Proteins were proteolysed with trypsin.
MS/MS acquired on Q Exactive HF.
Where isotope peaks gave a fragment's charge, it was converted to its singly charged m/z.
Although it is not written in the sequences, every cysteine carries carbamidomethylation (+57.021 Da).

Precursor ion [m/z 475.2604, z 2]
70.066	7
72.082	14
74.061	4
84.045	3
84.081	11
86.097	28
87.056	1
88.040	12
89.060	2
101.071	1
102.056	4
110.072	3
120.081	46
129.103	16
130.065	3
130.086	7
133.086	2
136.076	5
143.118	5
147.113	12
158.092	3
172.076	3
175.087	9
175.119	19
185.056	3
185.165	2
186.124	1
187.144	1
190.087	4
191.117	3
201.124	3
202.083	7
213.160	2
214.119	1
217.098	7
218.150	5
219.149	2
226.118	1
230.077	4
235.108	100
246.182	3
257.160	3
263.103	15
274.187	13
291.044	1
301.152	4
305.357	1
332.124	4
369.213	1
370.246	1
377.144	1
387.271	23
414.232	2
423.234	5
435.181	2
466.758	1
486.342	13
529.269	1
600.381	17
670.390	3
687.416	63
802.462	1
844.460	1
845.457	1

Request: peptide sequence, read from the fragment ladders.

The precursor's neutral mass is 948.506 Da, given m/z 475.2604 and charge 2+.

The y ions, taken from the C-terminus, build up from water plus a proton (19.018):
y1 175.119: +156.101 = R
y2 274.187: +99.068 = V
y3 387.271: +113.084 = L/I
y4 486.342: +99.071 = V
y5 600.381: +114.039 = N
y6 687.416: +87.035 = S
From the final y ion to the whole peptide (MH+): 262.10 = a gap, perhaps D + F, or M + M

From these steps alone: [262.10 Da]SNVLVR. Leu and Ile weigh the same, so both are written L.

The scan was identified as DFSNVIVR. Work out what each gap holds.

The gap of 262.10 is DF, calculated 262.095.
Its calculated mass is 948.503 Da, and the precursor gives 948.506.

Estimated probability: 99%
Peak labels:
235.108: a2
687.416: y6
120.081: imm F
86.097: imm L/I
387.271: y3
175.119: y1
600.381: y5
263.103: b2
72.082: imm V
486.342: y4
274.187: y2
88.040: a1
202.083: internal SN
301.152: internal SNV
332.124: b3-H2O
670.390: y6-NH3
257.160: y2-NH3
158.092: y1-NH3
213.160: internal VI
185.165: internal VI-CO
414.232: internal SNVI
214.119: internal NV
87.056: imm N
370.246: y3-NH3
186.124: internal NV-CO